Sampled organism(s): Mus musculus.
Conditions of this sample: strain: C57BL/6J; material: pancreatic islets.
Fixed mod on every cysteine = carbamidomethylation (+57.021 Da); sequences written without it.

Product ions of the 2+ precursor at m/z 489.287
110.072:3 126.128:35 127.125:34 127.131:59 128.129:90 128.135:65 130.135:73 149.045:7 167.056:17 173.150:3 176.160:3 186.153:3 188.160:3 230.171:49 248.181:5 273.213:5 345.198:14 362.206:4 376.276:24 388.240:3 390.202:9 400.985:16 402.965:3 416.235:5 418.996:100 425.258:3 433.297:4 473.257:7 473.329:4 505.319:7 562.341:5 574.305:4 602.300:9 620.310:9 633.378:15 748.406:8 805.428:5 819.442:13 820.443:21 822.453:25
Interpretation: unidentified